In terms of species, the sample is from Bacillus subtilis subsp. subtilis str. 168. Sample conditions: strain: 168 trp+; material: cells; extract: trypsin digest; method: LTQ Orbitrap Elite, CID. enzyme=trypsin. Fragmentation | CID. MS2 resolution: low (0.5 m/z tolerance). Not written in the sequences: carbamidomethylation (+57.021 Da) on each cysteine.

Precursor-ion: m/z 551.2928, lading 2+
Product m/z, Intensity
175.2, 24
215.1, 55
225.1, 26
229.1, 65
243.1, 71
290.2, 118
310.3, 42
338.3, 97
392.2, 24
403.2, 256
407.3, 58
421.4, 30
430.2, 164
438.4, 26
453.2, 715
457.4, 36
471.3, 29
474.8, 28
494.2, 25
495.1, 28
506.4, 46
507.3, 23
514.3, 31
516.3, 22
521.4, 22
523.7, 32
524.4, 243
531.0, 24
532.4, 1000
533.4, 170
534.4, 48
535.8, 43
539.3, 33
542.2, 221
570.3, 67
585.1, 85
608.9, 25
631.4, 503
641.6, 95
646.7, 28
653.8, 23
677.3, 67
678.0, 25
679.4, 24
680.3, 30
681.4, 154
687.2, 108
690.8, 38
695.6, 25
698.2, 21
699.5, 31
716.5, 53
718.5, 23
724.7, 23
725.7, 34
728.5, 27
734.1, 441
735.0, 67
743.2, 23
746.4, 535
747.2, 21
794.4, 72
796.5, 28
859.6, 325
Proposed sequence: ELLDVELDR
Chance of being right: 99%
Close rivals: nothing close
Elemental formula: C47H80N12O18 | Calculated mass: 1100.5714 Da | Matched intensity: 68% | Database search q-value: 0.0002 | Source protein: Phosphatase YwpJ (ywpJ, P94592) | Protein's organism: Bacillus subtilis | Neutral mass: 1100.571 Da
Annotation: 175.2 [y1]; 215.1 [a2]; 225.1 [b2-H2O]; 243.1 [b2]; 290.2 [y2]; 338.3 [b3-H2O]; 403.2 [y3]; 430.2 [y7++]; 453.2 [b4-H2O]; 471.3 [b4]; 514.3 [y4-H2O]; 532.4 [y4]; 533.4 [y4 isotope]; 542.2 [precursor-H2O++]; 570.3 [b5]; 631.4 [y5]; 681.4 [b6-H2O]; 699.5 [b6]; 746.4 [y6]; 794.4 [b7-H2O]; 859.6 [y7]